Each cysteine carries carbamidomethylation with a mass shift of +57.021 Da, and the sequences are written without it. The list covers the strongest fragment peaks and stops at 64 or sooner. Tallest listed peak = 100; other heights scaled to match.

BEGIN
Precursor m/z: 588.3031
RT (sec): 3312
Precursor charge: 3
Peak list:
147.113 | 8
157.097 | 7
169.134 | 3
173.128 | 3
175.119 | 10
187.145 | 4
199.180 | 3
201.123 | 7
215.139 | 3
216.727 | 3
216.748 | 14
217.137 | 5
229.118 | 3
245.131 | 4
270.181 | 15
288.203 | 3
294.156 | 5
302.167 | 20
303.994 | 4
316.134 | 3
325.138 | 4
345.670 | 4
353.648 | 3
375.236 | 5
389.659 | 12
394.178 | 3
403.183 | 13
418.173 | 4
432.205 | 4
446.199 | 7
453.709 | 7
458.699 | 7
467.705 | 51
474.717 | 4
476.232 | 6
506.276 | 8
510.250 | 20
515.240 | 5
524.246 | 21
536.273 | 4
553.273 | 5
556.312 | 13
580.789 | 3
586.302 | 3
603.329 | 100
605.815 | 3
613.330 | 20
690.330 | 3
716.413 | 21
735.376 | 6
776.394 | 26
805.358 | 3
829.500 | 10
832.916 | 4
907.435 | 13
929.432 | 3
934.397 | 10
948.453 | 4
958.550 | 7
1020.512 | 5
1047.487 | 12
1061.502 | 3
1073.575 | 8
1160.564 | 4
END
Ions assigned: 175.119 [y1 +R], 288.203 [y2 +I], 375.236 [y3 +S], 506.276 [y4 +M], 603.329 [y5 +P], 302.167 [y5^2], 716.413 [y6 +I], 829.500 [y7 +I], 1073.575 [y9 +DE], 605.815 [y10^2 +H], 735.376 [y13^2 +STA], 536.273 [y14^3 +H], 157.097 [b2 +VG], 294.156 [b3 +H], 553.273 [b6 +STA], 690.330 [b7 +H], 345.670 [b7^2], 805.358 [b8 +D], 403.183 [b8^2], 934.397 [b9 +E], 467.705 [b9^2], 1047.487 [b10 +I], 524.246 [b10^2], 1160.564 [b11 +I], 580.789 [b11^2], 245.131 [y4-17^2], 586.302 [y5-17], 394.178 [b8-18^2], 458.699 [b9-18^2], 515.240 [b10-18^2], 173.128 [SI-28 internal], 201.123 [SI internal], 316.134 [PMS internal]
Proposed peptide: VGHSTAHDEIIPMSIR (confident)
Elemental formula: C75H123N23O24S; Error: +2.4 ppm; Bonds covered: 12 of 15; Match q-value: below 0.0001; From protein: Malectin (MLEC, A0AAA9TDE9); Residues: 150-165; Organism: Bos taurus; Measured neutral mass: 1761.887 Da

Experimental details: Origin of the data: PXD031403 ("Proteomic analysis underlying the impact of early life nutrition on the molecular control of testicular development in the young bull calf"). Sampled organism(s): Bos taurus. Conditions of this sample: material: testes parenchyma. Protein cleavage by trypsin. MS instrument: Q Exactive | fragmentation: HCD.